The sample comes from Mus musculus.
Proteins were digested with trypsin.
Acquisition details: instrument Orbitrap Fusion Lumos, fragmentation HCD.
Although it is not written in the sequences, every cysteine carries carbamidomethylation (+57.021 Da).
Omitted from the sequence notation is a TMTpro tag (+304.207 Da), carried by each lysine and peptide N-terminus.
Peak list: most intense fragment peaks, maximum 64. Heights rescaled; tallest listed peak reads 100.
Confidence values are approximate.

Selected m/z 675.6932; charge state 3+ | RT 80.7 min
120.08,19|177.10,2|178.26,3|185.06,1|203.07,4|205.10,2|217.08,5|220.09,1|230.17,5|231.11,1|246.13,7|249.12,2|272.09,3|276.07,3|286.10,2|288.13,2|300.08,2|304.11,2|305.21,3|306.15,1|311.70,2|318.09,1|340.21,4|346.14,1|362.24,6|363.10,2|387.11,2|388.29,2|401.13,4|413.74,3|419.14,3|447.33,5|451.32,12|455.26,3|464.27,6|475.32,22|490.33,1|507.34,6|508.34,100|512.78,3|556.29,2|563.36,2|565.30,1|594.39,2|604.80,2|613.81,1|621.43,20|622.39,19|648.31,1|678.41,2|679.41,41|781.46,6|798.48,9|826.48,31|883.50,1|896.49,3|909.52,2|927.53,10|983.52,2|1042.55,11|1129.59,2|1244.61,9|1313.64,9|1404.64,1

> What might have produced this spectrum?
GIFGFTDSDCIGK [almost certain, 99%]

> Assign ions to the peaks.
immonium F: 120.08
int(FG-28): 177.10
int(DS-18): 185.06
int(DS): 203.07
int(FG): 205.10
int(TD): 217.08
int(FT-18): 231.11
int(FT): 249.12
int(DC): 276.07
int(TDS-18): 286.10
int(GFT-18): 288.13
int(DSD-18): 300.08
int(TDS): 304.11
tag ion: 305.21
int(GFT): 306.15
int(DSD): 318.09
b1: 362.24
int(SDC): 363.10
int(TDSD): 419.14
a2: 447.33
y1: 451.32
b2: 475.32
y2-18: 490.33
y2: 508.34
a3: 594.39
y3: 621.43
b3: 622.39
b4: 679.41
y4: 781.46
a5: 798.48
b5: 826.48
y5: 896.49
b6-18: 909.52
b6: 927.53
y6: 983.52
b7: 1042.55
b8: 1129.59
b9: 1244.61
b10: 1404.64

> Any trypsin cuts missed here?
No.

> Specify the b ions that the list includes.
b1, b2, b3, b4, b5, b6, b7, b8, b9 and b10.